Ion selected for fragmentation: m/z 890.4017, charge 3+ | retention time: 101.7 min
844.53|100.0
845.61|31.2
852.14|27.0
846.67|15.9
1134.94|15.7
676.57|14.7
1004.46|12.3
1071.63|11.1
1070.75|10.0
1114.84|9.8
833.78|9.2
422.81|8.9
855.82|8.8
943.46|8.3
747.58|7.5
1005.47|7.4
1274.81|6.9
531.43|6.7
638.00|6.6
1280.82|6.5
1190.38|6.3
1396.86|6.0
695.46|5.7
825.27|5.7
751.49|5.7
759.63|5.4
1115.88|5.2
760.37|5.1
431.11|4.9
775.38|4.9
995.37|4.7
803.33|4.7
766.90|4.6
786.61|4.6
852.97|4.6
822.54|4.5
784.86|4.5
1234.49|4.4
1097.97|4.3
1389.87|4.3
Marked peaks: 531.43 = y4, 747.58 = y6 +SE, 844.53 = y7 +P, 422.81 = y7^2, 943.46 = y8 +V, 1114.84 = y10 +GN, 1274.81 = y11 +C(cam), 638.00 = y11^2, 1389.87 = y12 +D, 695.46 = y12^2, 833.78 = y14^2 +FE, 1070.75 = y18^2, 1134.94 = y19^2 +K, 1234.49 = y21^2 +AQ, 852.14 = y22^3 +S, 760.37 = b7, 1004.46 = b9 +MI, 1280.82 = b11 +FE, 845.61 = y7 13C, 1115.88 = y10 13C
Peptide candidates:
1. DSAQKDDMIFEDC(cam)GNVPSELKDR (very strong)
Mods: carbamidomethylation on C13 | Calculated mass: 2668.1745 Da | Cleavages seen: 13 of 22 | From protein: Sodium/potassium-transporting ATPase subunit beta (ATP1B1, G3MWR4) | Location: 114-136 | Protein's organism: Bos taurus | Measured neutral mass: 2668.183 Da | Order taken from the database: A3-Q4, M8-I9, F10-E11, G14-N15, S18-E19, L20-R23

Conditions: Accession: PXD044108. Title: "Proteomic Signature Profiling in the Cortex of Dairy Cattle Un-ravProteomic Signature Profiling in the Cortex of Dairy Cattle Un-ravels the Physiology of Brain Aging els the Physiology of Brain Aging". The sample derives from Bos taurus. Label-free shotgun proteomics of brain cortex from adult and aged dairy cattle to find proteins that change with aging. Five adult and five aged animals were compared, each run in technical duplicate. Experimental condition: material: brain cortex; health: healthy; treatment: aged (16-24 years). The protease here was trypsin. MS2 spectra: CID, acquired on LTQ Orbitrap. Fragment masses are of low resolution, good to about 0.5 m/z.